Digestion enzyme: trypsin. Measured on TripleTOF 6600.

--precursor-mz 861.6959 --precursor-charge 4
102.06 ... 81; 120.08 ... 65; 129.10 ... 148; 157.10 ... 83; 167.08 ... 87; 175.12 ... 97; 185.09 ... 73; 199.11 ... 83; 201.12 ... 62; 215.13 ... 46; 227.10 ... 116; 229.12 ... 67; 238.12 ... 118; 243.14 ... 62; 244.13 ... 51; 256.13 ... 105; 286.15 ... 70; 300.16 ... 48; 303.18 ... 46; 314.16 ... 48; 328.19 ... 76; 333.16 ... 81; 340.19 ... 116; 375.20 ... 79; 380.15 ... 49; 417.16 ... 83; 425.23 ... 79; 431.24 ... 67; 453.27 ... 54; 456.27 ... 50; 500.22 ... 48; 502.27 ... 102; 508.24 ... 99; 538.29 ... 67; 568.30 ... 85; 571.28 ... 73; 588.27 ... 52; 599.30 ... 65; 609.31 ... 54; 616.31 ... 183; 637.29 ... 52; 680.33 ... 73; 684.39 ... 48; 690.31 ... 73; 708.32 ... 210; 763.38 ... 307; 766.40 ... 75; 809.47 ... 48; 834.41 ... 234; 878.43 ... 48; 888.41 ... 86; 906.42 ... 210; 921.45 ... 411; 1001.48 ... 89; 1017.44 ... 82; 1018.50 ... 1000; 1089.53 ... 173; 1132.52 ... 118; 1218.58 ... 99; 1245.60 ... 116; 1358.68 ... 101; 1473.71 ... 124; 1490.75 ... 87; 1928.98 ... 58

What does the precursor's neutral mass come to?
3442.754 Da, which is the difference m/z − 1.00728 multiplied by 4.

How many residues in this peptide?
Residue count: 31.

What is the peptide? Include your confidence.
KYTDEAPTPELIDKIVDLALEAPSAFNAQQR
Confidence: confident

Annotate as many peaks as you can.
175.12  y1 +R
303.18  y2 +Q
431.24  y3 +Q
502.27  y4 +A
616.31  y5 +N
763.38  y6 +F
834.41  y7 +A
921.45  y8 +S
1018.50  y9 +P
1089.53  y10 +A
1218.58  y11 +E
508.24  b4
637.29  b5 +E
708.32  b6 +A
906.42  b8 +PT
1132.52  b10 +PE
1245.60  b11 +L
1358.68  b12 +I
1473.71  b13 +D
1928.98  b17
286.15  y2-17
599.30  y5-17
1001.48  y9-17
375.20  b3-18
690.31  b6-18
888.41  b8-18
680.33  a6
878.43  a8
167.08  int(PS-18)
185.09  int(PS)
199.11  int(PT)
227.10  int(PE)
229.12  int(ID)
238.12  int(APS-18)
256.13  int(APS)
300.16  int(DLA)
333.16  int(AFN)
417.16  int(TDEA)
453.27  int(PELI)
538.29  int(PTPEL)
568.30  int(PELID)
588.27  int(PSAFNA)
102.06  immonium E
120.08  immonium F

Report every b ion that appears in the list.
b4, b5, b6, b8, b10, b11, b12, b13 and b17.